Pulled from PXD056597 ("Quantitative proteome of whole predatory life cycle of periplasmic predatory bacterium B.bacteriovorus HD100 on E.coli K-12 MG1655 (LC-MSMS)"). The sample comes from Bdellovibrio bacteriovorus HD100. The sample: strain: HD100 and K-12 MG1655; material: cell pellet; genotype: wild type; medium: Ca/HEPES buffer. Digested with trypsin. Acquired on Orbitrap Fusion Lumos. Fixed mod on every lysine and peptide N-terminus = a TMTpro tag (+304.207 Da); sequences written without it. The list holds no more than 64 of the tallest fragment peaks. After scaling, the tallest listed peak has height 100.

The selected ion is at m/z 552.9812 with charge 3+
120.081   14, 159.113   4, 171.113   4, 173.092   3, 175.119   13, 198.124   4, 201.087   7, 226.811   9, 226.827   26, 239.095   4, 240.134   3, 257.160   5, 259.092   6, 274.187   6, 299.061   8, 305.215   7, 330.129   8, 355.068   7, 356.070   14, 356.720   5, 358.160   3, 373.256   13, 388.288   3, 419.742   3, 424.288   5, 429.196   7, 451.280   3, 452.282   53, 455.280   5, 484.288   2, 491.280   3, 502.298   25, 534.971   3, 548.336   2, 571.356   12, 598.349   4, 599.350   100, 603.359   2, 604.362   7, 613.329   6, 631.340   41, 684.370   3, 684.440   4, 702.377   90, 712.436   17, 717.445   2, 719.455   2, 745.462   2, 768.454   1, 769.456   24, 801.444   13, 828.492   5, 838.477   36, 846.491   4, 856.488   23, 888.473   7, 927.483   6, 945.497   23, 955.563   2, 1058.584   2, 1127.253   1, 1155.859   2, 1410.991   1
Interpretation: FFLGSVAEEVVR
Posterior probability: 0.99
Modifications: only the fixed ones
Explained intensity: 82%
Source protein: Universal stress protein (Bd3193, Q6MIG5)
Position in protein: 124-135
What each peak is:
  120.081 imm. F
  171.113 internal LG
  173.092 internal AE-28
  175.119 y1
  201.087 internal AE
  257.160 y2-17
  259.092 internal EE
  274.187 y2
  305.215 intact tag
  330.129 internal AEE
  358.160 internal EEV
  373.256 y3
  424.288 a1
  429.196 internal VAEE
  452.282 b1
  484.288 y4-18
  502.298 y4
  571.356 a2
  599.350 b2
  613.329 y5-18
  631.340 y5
  684.370 y6-18
  684.440 a3
  702.377 y6
  712.436 b3
  769.456 b4
  801.444 y7
  828.492 a5
  838.477 b5-18
  856.488 b5
  888.473 y8
  927.483 y9-18
  945.497 y9
  955.563 b6
  1058.584 y10